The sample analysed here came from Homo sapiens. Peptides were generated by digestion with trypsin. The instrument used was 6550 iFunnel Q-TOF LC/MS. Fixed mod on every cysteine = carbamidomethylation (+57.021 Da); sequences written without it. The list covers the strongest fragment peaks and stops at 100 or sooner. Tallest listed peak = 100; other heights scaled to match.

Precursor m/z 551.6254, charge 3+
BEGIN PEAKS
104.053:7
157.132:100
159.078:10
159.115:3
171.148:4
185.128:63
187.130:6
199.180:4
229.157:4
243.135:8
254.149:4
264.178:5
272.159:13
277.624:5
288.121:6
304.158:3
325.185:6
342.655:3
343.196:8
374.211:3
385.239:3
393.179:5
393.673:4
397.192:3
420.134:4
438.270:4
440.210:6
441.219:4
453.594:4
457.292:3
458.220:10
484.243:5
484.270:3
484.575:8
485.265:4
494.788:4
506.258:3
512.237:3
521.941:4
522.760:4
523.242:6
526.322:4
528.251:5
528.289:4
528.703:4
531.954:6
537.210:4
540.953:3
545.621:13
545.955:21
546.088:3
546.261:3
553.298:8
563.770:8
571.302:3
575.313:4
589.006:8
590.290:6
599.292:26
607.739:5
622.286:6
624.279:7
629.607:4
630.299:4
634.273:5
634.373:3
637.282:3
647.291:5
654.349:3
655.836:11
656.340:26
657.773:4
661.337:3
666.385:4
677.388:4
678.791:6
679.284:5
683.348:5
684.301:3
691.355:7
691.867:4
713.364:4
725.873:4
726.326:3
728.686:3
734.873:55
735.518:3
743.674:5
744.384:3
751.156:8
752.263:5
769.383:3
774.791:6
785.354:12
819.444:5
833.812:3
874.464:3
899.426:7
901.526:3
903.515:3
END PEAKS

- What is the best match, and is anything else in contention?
  ALSAIADLLTNEHER
Confidence: confident

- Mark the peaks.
  157.132 (a2), 185.128 (b2), 254.149 (b3-H2O), 272.159 (b3), 304.158 (y2), 325.185 (b4-H2O), 342.655 (y5²⁺), 343.196 (b4), 385.239 (internal-LSAI), 393.179 (y6²⁺), 438.270 (b5-H2O), 441.219 (y3), 458.220 (internal-LTNE), 506.258 (y8²⁺), 545.621 (p-H2O³⁺), 545.955 (p-NH3³⁺), 563.770 (y9²⁺), 590.290 (y10-H2O²⁺), 599.292 (y10²⁺), 655.836 (y11²⁺), 684.301 (y5), 691.355 (y12²⁺), 725.873 (y13-H2O²⁺), 734.873 (y13²⁺), 785.354 (y6)

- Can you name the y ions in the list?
  y2, y3, y5, y6, y8, y9, y10, y11, y12 and y13.

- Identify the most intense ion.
  The identity of the m/z 157.132 peak is a2: the first 2 residues (AL), charge 1+, minus CO.

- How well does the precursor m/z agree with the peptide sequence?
  m/z (calc) = 551.6249; error = +0.9 ppm.